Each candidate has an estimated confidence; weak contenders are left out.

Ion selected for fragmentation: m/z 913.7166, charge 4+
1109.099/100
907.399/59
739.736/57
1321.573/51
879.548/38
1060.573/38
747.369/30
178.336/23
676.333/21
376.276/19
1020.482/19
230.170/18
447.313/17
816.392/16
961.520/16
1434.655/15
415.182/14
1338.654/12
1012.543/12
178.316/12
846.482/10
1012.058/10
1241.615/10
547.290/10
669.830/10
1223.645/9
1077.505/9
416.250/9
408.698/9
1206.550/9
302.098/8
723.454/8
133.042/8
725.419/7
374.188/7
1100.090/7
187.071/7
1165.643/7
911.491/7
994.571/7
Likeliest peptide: (tmt)-WMEAC(cam)LGEDLPPTTELEEGLRN(deam)GVYLAK(tmt) with an M+1 precursor (good)
Chemical formula: C156[13C]8H258N36[15N]2O51S2
Theoretical neutral mass: 3649.8414 Da
Intensity explained: 83%
Protein match: Ras GTPase-activating-like protein IQGAP1 (IQGAP1, P46940)
Location: 53-80
Taxon: Homo sapiens
Neutral mass: 3650.837 Da (M+1 peak)
Order taken from the database: T14-E15, L16-E17, E18-R21, G23-V24, Y25-L26
Ion assignments:
- y1, 376.276
- y2, 447.313
- y4, 723.454
- y6, 879.548
- y7, 994.571
- y11 2+, 725.419
- y13 2+, 846.482
- y15 2+, 961.520
- y16 2+, 1012.058
- y17 2+, 1060.573
- y18 2+, 1109.099
- y18 3+, 739.736
- y19 2+, 1165.643
- b1, 416.250
- b2, 547.290
- b3, 676.333
- b4, 747.369
- b5, 907.399
- b6, 1020.482
- b7, 1077.505
- b8, 1206.550
- b9, 1321.573
- b10, 1434.655
- y18-H2O 2+, 1100.090
- int. GE, 187.071
- int. GED, 302.098
- int. LGED, 415.182
- imm. C(cam), 133.042
- cleaved tag, 230.170

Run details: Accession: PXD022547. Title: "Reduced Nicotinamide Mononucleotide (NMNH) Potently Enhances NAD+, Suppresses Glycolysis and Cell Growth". Sample organism: Homo sapiens. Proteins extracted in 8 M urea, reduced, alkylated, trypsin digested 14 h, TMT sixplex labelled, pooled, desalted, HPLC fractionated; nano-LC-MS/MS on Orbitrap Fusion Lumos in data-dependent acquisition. The sample: material: cultured cells. Proteolysis: trypsin. Measured on Orbitrap Fusion Lumos (HCD).